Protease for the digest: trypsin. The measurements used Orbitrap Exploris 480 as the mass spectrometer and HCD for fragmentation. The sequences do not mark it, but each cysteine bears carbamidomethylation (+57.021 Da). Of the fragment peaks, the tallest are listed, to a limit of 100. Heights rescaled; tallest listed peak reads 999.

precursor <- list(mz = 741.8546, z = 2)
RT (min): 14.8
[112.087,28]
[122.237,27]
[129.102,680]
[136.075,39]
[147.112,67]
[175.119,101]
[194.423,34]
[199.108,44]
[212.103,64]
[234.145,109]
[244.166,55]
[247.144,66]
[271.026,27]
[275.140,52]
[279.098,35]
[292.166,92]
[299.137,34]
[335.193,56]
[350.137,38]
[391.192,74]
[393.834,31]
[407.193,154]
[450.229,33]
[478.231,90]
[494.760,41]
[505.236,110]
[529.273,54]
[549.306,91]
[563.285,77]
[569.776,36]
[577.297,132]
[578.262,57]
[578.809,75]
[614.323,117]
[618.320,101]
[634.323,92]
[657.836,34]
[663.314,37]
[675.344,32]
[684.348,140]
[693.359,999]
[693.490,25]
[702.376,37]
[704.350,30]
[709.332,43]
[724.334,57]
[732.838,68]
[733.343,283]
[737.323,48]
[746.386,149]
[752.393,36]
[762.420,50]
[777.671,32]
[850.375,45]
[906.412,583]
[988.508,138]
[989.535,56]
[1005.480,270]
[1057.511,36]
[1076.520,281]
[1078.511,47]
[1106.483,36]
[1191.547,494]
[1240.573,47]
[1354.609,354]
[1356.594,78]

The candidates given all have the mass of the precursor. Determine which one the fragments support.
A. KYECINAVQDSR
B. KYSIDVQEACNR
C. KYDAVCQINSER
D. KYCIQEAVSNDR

C, peptide KYDAVCQINSER.

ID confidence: 99%
Peak annotations: 906.412 y7 | 1191.547 y10 | 1354.609 y11 | 733.343 prec-NH3^2 | 1076.520 y9 | 1005.480 y8 | 407.193 b3 | 746.386 y6 | 577.297 b5 | 505.236 y4 | 618.320 y5 | 175.119 y1 | 292.166 b2 | 549.306 a5 | 478.231 b4 | 391.192 y3 | 732.838 prec-H2O^2 | 275.140 b2-NH3 | 737.323 b6 | 709.332 a6 | 136.075 imm(Y) | 350.137 internal YDA | 279.098 internal YD | 112.087 imm(R-NH3)